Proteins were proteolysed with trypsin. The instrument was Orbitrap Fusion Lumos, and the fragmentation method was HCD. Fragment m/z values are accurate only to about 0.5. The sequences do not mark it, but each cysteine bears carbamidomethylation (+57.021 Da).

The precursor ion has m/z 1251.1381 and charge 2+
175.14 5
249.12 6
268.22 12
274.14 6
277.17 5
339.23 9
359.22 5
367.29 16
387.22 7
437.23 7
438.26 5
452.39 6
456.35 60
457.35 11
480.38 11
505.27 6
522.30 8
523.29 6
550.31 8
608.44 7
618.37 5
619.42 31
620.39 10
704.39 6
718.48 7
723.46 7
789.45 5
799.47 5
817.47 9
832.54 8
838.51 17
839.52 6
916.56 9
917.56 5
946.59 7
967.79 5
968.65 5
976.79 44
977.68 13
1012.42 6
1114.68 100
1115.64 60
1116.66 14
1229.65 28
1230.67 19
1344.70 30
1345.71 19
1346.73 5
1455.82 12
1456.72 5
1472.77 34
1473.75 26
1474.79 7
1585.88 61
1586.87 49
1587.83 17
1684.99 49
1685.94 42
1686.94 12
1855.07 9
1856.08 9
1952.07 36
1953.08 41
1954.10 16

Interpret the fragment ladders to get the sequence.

The precursor's neutral mass is 2500.262 Da, given m/z 1251.1381 and charge 2+.

y series, C-terminal residue first, counted from water plus a proton (19.018):
y1 175.14: +156.12 = R
y3 359.22: +184.08 = a gap that may be A + L/I, or P + S (this step gives no order)
y4 456.35: +97.13 = P
y5 619.42: +163.07 = Y
y6 718.48: +99.06 = V
y7 832.54: +114.06 = N
y8 946.59: +114.05 = N
y10 1114.68: +168.09 = a gap that may be A + P (this step gives no order)
y11 1229.65: +114.97 = D
y12 1344.70: +115.05 = D
y13 1472.77: +128.07 = K/Q
y14 1585.88: +113.11 = L/I
y15 1684.99: +99.11 = V
y17 1855.07: +170.08 = a gap that may be A + V, or G + L/I (this step gives no order)
y18 1952.07: +97.00 = P
Last y -> MH+ (whole peptide): 549.20 = an unread stretch

Reading the b ions from the N-terminus, with a proton (1.007) as the start:
b2 277.17: +276.16 = a gap that may be E + F, or E + M(+15.99), or L/I + Y (this step gives no order)
b? 550.31: +273.14 = a gap that may be C(+57.02) + L/I, or S + W (this step gives no order)
b? 704.39: +154.08 = a gap that may be G + P (this step gives no order)
b? 817.47: +113.08 = L/I
b? 916.56: +99.09 = V

Joining the ladders at b 704.39 and y 1855.07: 57.18 = G

Partial sequence: {276.16}{273.14}PGLVL(K/Q)DD{168.09}NNVYP{184.08}R. Any L could be I.

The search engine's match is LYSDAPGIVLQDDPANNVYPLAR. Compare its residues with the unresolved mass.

The gap of 276.16 is LY, calculated 276.147.
The gap of 273.14 is SDA, calculated 273.096.
The gap of 168.09 is PA, calculated 168.090.
The gap of 184.08 is LA, calculated 184.121.
The peptide's calculated mass is 2500.260 Da.

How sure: secure
Interpreted peaks: y1+ at 175.14, a2+ at 249.12, b2+ at 277.17, y3+ at 359.22, y4+ at 456.35, y4+ isotope at 457.35, a5+ at 522.30, b5+ at 550.31, y5+ at 619.42, y5+ isotope at 620.39, b7+ at 704.39, y6+ at 718.48, a8+ at 789.45, b8-H2O+ at 799.47, b8+ at 817.47, y7+ at 832.54, b9+ at 916.56, b9+ isotope at 917.56, y8+ at 946.59, y18-H2O++ at 967.79, y18++ at 976.79, y10+ at 1114.68, y10+ isotope at 1115.64, y11+ at 1229.65, y11+ isotope at 1230.67, y12+ at 1344.70, y12+ isotope at 1345.71, y13-NH3+ at 1455.82, y13-NH3+ isotope at 1456.72, y13+ at 1472.77, y13+ isotope at 1473.75, y14+ at 1585.88, y14+ isotope at 1586.87, y15+ at 1684.99, y15+ isotope at 1685.94, y17+ at 1855.07, y17+ isotope at 1856.08, y18+ at 1952.07, y18+ isotope at 1953.08